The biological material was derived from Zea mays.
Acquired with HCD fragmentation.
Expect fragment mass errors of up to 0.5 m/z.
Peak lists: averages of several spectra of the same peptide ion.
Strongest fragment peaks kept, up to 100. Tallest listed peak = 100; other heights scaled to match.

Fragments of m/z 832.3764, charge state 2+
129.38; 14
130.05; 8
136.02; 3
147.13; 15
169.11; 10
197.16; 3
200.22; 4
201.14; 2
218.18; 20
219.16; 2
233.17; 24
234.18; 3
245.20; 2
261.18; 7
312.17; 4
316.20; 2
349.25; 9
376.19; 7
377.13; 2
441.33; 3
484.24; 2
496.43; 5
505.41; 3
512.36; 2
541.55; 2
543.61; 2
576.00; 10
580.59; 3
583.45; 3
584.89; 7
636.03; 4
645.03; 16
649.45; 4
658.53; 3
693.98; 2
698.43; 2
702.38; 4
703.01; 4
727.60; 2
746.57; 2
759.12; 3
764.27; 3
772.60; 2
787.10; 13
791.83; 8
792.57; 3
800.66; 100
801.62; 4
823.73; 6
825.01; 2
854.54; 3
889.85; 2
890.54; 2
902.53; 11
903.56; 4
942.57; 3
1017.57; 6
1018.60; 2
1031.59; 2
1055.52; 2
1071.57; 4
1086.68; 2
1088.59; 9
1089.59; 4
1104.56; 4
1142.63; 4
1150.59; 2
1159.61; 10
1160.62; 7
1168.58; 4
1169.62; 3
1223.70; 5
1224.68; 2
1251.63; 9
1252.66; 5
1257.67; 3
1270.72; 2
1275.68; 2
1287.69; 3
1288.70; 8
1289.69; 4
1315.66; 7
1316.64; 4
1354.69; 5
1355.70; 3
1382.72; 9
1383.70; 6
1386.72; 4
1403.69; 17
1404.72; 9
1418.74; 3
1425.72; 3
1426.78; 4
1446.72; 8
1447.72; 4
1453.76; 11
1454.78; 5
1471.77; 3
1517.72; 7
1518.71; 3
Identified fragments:
| m/z | ion |
|---|---|
| 147.13 | y1+ +K |
| 218.18 | y2+ +A |
| 349.25 | y3+ +M |
| 496.43 | y4+ +F |
| 583.45 | y5+ +S |
| 902.53 | y7+ +RY |
| 1017.57 | y8+ +D |
| 1088.59 | y9+ +A |
| 1159.61 | y10+ +A |
| 1288.70 | y11+ +E |
| 645.03 | y11++ |
| 1403.69 | y12+ +D |
| 702.38 | y12++ |
| 261.18 | b2+ +M[+15.9949]I |
| 376.19 | b3+ +D |
| 1168.58 | b10+ |
| 1315.66 | b11+ +F |
| 1446.72 | b12+ +M |
| 1517.72 | b13+ +A |
| 130.05 | y1-NH3+ |
| 200.22 | y2-H2O+ |
| 1071.57 | y9-NH3+ |
| 1142.63 | y10-NH3+ |
| 1270.72 | y11-H2O+ |
| 1386.72 | y12-NH3+ |
| 1150.59 | b10-H2O+ |
| 233.17 | a2+ |
| 377.13 | b3+ isotope |
| 903.56 | y7+ isotope |
| 1018.60 | y8+ isotope |
| 1089.59 | y9+ isotope |
| 1160.62 | y10+ isotope |
| 1169.62 | b10+ isotope |
| 1289.69 | y11+ isotope |
| 1316.64 | b11+ isotope |
| 1404.72 | y12+ isotope |
| 1447.72 | b12+ isotope |
| 1518.71 | b13+ isotope |
Rank 1: M[+15.9949]IDEAADRYSFMAK
Probability: 99%
Mods: oxidation on M1
Molecular formula: C71H110N18O24S2
Theoretical neutral mass: 1662.7382 Da
Share of listed intensity explained: 44%
Bonds covered: 11 of 13
Residues whose order the peaks leave open: M1-I2, R8-Y9